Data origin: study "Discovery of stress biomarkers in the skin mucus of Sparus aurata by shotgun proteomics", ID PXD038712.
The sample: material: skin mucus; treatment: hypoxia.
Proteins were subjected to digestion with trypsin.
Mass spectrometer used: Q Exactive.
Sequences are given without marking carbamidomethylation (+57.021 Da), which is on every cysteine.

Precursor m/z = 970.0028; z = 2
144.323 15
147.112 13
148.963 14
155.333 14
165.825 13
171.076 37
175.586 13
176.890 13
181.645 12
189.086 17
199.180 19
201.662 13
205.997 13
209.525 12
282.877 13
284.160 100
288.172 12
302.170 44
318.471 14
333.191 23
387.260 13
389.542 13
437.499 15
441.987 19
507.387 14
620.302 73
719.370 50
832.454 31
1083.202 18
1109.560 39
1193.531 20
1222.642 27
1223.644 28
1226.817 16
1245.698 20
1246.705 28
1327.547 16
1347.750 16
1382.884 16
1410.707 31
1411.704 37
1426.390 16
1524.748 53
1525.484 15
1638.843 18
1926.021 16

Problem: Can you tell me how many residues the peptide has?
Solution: 17 amino acid residues.

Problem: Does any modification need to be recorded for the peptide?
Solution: Negative.

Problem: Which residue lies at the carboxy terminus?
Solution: It is lysine (K).

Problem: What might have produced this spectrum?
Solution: STLINGMINYIVGTEWK (near certain, 99%)

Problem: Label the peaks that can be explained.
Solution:
ion	m/z
b_3-H2O	284.160
y_5	620.302
y_13	1524.748
y_6	719.370
b_3	302.170
y_9	1109.560
y_12 M+1	1411.704
b_2-H2O	171.076
y_7	832.454
y_12	1410.707
y_10 M+1	1223.644
y_10	1222.642
y_2	333.191
b_2	189.086
y_1	147.112

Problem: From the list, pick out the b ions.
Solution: b2 and b3.

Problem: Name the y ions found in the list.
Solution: y1, y2, y5, y6, y7, y9, y10, y12 and y13.

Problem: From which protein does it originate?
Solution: Uncharacterized LOC115571939 (LOC115571939, A0A671WYR0), residues 771 to 787.

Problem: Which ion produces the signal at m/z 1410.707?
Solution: You are looking at y_12 at m/z 1410.707, which corresponds to the last 12 residues (GMINYIVGTEWK), charge 1+.